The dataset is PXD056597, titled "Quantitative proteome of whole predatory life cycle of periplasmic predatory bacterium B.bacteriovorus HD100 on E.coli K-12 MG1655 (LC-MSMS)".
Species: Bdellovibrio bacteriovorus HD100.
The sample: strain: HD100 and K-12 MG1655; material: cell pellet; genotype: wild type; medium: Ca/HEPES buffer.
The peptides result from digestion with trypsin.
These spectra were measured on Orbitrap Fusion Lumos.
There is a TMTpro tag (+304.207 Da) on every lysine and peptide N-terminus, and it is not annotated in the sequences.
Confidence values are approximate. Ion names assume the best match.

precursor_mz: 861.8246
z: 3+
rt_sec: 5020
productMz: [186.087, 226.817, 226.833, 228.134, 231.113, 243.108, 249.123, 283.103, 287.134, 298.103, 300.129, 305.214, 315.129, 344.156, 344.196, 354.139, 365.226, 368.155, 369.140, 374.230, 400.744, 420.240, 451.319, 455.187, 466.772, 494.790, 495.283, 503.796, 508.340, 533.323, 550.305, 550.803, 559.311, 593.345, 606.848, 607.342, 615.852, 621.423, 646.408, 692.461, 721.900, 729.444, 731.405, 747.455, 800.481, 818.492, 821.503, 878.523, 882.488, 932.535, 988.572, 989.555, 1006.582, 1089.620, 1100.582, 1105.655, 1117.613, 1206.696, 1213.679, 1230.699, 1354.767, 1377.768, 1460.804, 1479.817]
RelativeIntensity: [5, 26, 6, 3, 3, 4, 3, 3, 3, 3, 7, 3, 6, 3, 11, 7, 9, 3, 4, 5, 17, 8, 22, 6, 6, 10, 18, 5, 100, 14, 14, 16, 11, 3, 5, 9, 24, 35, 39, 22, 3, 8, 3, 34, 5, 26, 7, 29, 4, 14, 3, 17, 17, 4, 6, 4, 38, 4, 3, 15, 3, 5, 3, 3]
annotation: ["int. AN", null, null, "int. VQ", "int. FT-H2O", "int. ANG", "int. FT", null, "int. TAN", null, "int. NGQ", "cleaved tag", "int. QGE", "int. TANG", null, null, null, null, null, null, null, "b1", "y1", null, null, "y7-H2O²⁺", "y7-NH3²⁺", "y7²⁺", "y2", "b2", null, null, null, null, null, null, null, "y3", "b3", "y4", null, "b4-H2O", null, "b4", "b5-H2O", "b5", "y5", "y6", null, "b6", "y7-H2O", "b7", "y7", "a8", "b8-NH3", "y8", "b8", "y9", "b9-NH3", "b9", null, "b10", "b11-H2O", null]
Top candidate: DLLTANGQIFTVQGEAIGK
Posterior probability: 0.99
Alternatives: nothing close
PTMs: only the fixed ones | Precursor error: -1.8 ppm | Matched intensity: 73% | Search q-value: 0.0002 | Protein: Malate dehydrogenase (mdh, P61973) | Position in protein: 102-120 | Protein's organism: Bdellovibrio bacteriovorus | Observed mass: 2582.452 Da | Order not fixed by the main ion series: none